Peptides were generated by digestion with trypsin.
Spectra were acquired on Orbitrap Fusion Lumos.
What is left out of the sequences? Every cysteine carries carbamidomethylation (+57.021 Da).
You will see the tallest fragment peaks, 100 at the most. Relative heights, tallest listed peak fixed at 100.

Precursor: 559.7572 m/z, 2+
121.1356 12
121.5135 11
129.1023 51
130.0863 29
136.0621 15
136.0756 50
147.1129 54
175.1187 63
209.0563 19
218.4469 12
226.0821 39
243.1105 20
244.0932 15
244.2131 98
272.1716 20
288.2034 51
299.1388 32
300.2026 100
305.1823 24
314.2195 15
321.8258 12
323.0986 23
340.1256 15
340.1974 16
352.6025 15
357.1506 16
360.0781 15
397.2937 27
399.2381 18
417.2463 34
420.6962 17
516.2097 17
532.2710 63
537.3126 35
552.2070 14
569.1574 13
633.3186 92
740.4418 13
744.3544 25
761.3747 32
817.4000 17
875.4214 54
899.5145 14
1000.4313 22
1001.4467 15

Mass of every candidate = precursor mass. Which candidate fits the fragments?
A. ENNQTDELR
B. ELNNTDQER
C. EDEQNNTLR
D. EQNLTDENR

ENNQTDELR, listed as A. b and y ions matched in the spectrum: 8 for A, 1 for B, 2 for C and 1 for D.

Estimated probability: 0.99
Fragment annotation: y(1) 175.1187 | b(2)-H2O 226.0821 | b(2) 244.0932 | y(2) 288.2034 | b(3)-H2O 340.1256 | internal-NNQ 357.1506 | y(3)-H2O 399.2381 | y(3) 417.2463 | y(4) 532.2710 | y(5) 633.3186 | y(6)-NH3 744.3544 | y(6) 761.3747 | y(7) 875.4214